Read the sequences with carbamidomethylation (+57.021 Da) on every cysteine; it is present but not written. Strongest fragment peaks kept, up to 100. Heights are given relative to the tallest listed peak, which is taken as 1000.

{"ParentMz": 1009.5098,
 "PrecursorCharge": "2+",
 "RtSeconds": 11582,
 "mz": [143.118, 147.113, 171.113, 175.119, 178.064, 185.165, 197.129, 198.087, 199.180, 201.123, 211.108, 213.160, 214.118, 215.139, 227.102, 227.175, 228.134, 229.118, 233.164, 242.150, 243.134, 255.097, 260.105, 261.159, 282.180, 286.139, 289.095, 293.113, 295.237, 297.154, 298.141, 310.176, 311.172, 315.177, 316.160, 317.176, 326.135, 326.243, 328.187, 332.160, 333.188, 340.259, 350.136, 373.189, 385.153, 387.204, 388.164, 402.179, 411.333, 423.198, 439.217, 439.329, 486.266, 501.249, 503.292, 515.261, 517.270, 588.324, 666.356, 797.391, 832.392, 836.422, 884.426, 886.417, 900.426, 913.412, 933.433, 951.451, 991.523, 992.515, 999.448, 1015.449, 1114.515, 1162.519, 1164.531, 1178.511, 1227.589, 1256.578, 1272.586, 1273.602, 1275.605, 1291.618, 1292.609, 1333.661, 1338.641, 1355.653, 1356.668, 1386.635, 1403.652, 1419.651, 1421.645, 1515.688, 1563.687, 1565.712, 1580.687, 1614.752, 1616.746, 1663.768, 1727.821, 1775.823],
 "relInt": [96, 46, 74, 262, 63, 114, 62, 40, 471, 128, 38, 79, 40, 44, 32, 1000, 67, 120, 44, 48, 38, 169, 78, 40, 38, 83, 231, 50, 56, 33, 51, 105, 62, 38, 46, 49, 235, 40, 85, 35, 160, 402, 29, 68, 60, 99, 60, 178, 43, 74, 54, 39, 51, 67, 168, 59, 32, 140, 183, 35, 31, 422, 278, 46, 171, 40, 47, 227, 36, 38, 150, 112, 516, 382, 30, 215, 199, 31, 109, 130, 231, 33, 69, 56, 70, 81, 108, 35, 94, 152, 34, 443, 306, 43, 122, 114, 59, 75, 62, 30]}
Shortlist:
1) LLLVCQLYDSM[+15.9949]YGLGTR 99%
PTMs: oxidation on M11; Monoisotopic mass: 2017.0013 Da; Precursor error: +1.9 ppm; Cleavages seen: 11 of 16; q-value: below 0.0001; Precursor neutral mass: 2017.005 Da; Residues whose order the peaks leave open: Q6-L7, S10-M11, G13-L14, G15-T16
Fragment matches:
y1 175.12
y3 333.19
y5 503.29
y6 666.36
y8 900.43
y9 1015.45
y10 1178.51
y12 1419.65
b2 227.18
b3 340.26
b4 439.33
y3-H2O 315.18
y3-NH3 316.16
y5-NH3 486.27
y8-CH4SO 836.42
y9-CH4SO 951.45
y10-CH4SO 1114.52
y12-CH4SO 1355.65
y13-CH4SO 1515.69
y14-CH4SO 1614.75
a2 199.18
a4 411.33
internal-GLG 228.13
internal-LLV 326.24
internal-LVC 373.19
internal-VCQ 388.16
internal-CQL 402.18
internal-LVCQ 501.25

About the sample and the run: Sample source (organism): Schistosoma mansoni. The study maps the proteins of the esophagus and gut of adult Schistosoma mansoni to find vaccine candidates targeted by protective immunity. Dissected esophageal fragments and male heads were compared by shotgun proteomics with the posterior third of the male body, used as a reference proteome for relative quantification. Sample details: material: male head; time: adult, 45 days after mouse infection; sex: male. Protease for the digest: trypsin.